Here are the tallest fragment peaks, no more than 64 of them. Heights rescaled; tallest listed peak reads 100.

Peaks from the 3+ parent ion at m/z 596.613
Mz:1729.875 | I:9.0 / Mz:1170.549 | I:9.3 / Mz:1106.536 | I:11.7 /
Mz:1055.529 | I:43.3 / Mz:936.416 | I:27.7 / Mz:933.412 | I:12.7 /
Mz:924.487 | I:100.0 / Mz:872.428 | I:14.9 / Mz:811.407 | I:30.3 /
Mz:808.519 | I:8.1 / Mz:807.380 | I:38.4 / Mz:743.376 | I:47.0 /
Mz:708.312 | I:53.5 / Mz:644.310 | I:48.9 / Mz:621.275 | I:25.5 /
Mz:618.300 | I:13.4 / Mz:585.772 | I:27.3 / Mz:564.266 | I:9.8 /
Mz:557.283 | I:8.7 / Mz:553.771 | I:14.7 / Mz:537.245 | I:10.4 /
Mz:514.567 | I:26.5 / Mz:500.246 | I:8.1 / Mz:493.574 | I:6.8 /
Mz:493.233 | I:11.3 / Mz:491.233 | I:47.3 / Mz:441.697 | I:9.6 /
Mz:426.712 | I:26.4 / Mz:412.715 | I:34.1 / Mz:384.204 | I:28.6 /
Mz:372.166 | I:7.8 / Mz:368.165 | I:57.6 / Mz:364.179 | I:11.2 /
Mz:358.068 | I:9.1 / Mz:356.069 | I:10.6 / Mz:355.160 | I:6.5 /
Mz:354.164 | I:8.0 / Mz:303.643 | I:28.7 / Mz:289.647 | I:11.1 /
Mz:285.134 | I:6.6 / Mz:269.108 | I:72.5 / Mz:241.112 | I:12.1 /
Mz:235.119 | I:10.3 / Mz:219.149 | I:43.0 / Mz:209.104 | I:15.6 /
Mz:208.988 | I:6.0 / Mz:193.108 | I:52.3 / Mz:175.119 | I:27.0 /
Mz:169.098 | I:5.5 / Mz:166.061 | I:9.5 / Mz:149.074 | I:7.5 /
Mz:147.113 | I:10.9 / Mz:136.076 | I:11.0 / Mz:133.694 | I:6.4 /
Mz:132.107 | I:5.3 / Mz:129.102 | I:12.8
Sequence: VFHAYPHEVSGGM(ox)GQR, probability 0.99
Modified residues: oxidation on M13
Molecular formula: C78H114N24O23S
Monoisotopic mass: 1786.8209 Da
Matched intensity: 42%
Bond coverage: 9 of 15
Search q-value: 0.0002
Source protein: ABC transporter related protein (Pden_1251, A1B1G2)
Protein's organism: Paracoccus denitrificans
Measured neutral mass: 1786.817 Da
Stretches of unproven order: V1-F2, A4-Y5, G11-Q15
Annotated peaks:
imm(Y)	136.076
y1	175.119
a2	219.149
int. HAY	372.166
b3	384.204
b7^2+	426.712
b8^2+	491.233
y14^3+	514.567
y10^2+	537.245
y11-CH4SO^2+	553.771
y6-CH4SO	557.283
y11^2+	585.772
b5	618.300
y6	621.275
y7-CH4SO	644.310
y7	708.312
y8	807.380
y9-CH4SO	872.428
y9	936.416
y11-CH4SO	1106.536

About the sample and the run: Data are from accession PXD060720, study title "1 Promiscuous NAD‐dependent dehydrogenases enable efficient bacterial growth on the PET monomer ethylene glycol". organism=Paracoccus denitrificans SD1. Experimental condition: material: cells. The enzyme used for digestion was trypsin. Instrument used: Orbitrap Exploris 480. Fragmentation used: HCD.